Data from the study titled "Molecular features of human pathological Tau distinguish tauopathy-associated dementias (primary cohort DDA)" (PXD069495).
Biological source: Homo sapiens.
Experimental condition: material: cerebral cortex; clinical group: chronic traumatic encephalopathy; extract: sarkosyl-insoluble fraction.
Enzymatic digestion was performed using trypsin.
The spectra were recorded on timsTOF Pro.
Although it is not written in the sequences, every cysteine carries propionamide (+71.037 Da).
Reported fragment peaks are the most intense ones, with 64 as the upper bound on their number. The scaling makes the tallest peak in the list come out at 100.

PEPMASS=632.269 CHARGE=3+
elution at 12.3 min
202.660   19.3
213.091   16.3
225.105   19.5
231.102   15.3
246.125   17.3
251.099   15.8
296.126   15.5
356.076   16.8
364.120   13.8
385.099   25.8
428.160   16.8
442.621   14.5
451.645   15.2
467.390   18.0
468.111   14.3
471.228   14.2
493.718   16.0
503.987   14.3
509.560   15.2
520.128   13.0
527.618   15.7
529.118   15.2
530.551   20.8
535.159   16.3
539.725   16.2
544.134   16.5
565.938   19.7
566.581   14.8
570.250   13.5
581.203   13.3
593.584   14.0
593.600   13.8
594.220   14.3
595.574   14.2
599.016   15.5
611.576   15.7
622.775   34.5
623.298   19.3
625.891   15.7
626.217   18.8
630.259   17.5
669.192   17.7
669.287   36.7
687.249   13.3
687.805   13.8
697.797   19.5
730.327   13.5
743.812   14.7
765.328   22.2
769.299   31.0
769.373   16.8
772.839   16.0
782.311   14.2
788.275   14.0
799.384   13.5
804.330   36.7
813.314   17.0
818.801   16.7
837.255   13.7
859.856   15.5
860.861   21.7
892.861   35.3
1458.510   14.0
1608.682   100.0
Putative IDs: {"LCSM[Oxidation]EMGQEHQYHSK": 0.50, "LCSMEM[Oxidation]GQEHQYHSK": 0.05}
The fragments leave the site open.
Precursor neutral mass: 1893.785 Da
Fragment annotation for the leading candidate:
| m/z | ion |
|---|---|
| 799.38 | y6 |
| 622.78 | y10++ |
| 804.33 | y13++ |